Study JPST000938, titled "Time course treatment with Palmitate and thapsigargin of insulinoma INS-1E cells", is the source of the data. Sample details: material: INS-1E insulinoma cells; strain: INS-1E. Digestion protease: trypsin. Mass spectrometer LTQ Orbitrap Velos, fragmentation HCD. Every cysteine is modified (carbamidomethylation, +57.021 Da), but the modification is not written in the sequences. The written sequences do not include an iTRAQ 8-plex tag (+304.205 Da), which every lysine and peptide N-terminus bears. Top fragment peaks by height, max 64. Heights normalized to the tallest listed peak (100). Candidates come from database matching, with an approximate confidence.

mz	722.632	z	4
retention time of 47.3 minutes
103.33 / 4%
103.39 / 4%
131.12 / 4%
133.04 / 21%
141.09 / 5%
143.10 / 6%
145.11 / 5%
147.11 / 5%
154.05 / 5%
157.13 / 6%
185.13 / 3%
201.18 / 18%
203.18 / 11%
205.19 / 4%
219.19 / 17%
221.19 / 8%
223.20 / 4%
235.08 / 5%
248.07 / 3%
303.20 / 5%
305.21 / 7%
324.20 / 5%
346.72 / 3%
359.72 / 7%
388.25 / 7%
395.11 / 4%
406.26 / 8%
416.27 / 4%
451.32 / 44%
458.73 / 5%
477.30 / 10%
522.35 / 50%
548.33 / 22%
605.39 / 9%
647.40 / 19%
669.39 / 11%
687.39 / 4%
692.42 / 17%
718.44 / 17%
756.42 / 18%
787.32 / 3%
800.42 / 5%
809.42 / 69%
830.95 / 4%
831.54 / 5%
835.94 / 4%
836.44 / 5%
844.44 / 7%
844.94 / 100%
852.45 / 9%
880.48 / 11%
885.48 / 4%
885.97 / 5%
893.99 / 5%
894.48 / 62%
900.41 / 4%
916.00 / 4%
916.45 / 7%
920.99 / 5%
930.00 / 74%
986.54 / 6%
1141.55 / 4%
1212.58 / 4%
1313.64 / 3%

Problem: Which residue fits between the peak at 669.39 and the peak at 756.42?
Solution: The gap is 87.03, which matches serine (S), residue mass 87.03.

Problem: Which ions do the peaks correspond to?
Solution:
y1 +K: 451.32
y2 +A: 522.35
y3 +M(+15.99): 669.39
y4 +S: 756.42
y5 +C: 916.45
y5^2: 458.73
y12^2: 835.94
b1 +T: 406.26
b2 +A: 477.30
b3 +A: 548.33
b4 +V: 647.40
b5 +A: 718.44
b10^2: 687.39
b12^2 +ED: 809.42
b13^2 +A: 844.94
b14^2 +V: 894.48
b15^2 +A: 930.00
b16^2 +L: 986.54
y3-CH4SO: 605.39
y4-CH4SO: 692.42
y5-CH4SO: 852.45
b12-H2O^2: 800.42
b13-NH3^2: 836.44
b14-H2O^2: 885.48
b14-NH3^2: 885.97
b15-H2O^2: 920.99
internal-AL-CO: 157.13
internal-AL: 185.13
internal-SM(+15.99): 235.08
internal-CS: 248.07
internal-CSM(+15.99): 395.11
C(cam) immonium: 133.04
intact tag: 305.21

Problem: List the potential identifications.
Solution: TAAVALQEEREDAVALCSM(+15.99)AK
Assignment confidence: secure
Runners-up: none close

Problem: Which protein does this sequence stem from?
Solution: Isobutyryl-CoA dehydrogenase, mitochondrial (Acad8, A0A8I5ZQL5, Rattus norvegicus), residues 333 to 353; number of other genes with the same peptide: 1.

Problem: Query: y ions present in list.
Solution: y1, y2, y3, y4, y5 and y12.

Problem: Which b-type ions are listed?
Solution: b1, b2, b3, b4, b5, b10, b12, b13, b14, b15 and b16.

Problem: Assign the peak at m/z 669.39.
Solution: The peak at m/z 669.39 is y3: the last 3 residues (MAK), charge 1+.